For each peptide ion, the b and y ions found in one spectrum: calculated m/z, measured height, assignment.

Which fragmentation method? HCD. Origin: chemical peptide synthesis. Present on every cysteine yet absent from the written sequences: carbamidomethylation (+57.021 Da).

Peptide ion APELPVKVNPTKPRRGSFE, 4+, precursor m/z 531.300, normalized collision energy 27
148.060 | 0.08 <y1>
169.097 | 0.15 <b2>
298.140 | 0.12 <b3>
392.216 | 0.01 <y10(3+)>
411.224 | 0.07 <b4>
463.253 | 0.04 <y12(3+)>
505.951 | 0.04 <y13(3+)>
538.974 | 0.02 <y14(3+)>
571.325 | 1.00 <y15(3+)>
587.820 | 0.13 <y10(2+)>
607.345 | 0.01 <b6>
609.020 | 0.38 <y16(3+)>
610.023 | 0.02 <b17(3+)>
644.841 | 0.09 <y11(2+)>
652.034 | 0.57 <y17(3+)>
684.385 | 0.37 <y18(3+)>
694.376 | 0.10 <y12(2+)>
758.423 | 0.05 <y13(2+)>
856.484 | 0.07 <y15(2+)>

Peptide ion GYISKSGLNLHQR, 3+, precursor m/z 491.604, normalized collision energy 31
175.119 | 0.09 <y1>
220.622 | 0.09 <y3(2+)>
221.092 | 0.31 <b2>
277.164 | 0.03 <y4(2+)>
303.178 | 0.17 <y2>
334.176 | 0.10 <b3>
390.727 | 0.01 <y6(2+)>
419.238 | 0.05 <y7(2+)>
421.208 | 0.02 <b4>
440.236 | 0.32 <y3>
462.754 | 0.25 <y8(2+)>
526.802 | 0.33 <y9(2+)>
553.320 | 0.13 <y4>
570.318 | 1.00 <y10(2+)>
626.860 | 0.60 <y11(2+)>
636.335 | 0.02 <b6>
667.363 | 0.17 <y5>
693.357 | 0.03 <b7>
708.391 | 0.02 <y12(2+)>
780.448 | 0.03 <y6>
806.441 | 0.02 <b8>
837.469 | 0.16 <y7>
920.484 | 0.04 <b9>
924.501 | 0.39 <y8>
1033.568 | 0.01 <b10>
1052.596 | 0.03 <y9>
1139.628 | 0.02 <y10>

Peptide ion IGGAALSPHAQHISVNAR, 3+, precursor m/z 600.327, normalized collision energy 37
171.113 | 0.29 <b2>
175.119 | 0.11 <y1>
228.134 | 0.36 <b3>
246.156 | 0.04 <y2>
299.171 | 0.09 <b4>
360.199 | 0.10 <y3>
370.208 | 0.11 <b5>
398.725 | 0.06 <y7(2+)>
459.267 | 0.07 <y4>
498.273 | 0.10 <y9(2+)>
546.299 | 0.49 <y5>
566.802 | 0.67 <y10(2+)>
615.329 | 1.00 <y11(2+)>
658.845 | 0.30 <y12(2+)>
659.383 | 0.37 <y6>
715.387 | 0.12 <y13(2+)>
750.905 | 0.14 <y14(2+)>
777.413 | 0.01 <b16(2+)>
786.424 | 0.05 <y15(2+)>
796.442 | 0.47 <y7>
814.934 | 0.06 <y16(2+)>
843.445 | 0.25 <y17(2+)>
924.501 | 0.43 <y8>
995.538 | 0.56 <y9>
1132.597 | 0.16 <y10>
1140.591 | 0.01 <b12>
1229.650 | 0.37 <y11>
1316.682 | 0.16 <y12>
1429.766 | 0.02 <y13>

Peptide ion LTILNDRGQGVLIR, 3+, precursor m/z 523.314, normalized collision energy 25
215.139 | 0.19 <b2>
328.223 | 0.02 <b3>
401.287 | 0.01 <y3>
441.307 | 0.01 <b4>
449.783 | 0.03 <y8(2+)>
507.296 | 0.04 <y9(2+)>
557.377 | 0.02 <y5>
564.318 | 0.39 <y10(2+)>
620.860 | 0.67 <y11(2+)>
677.402 | 1.00 <y12(2+)>
727.926 | 0.40 <y13(2+)>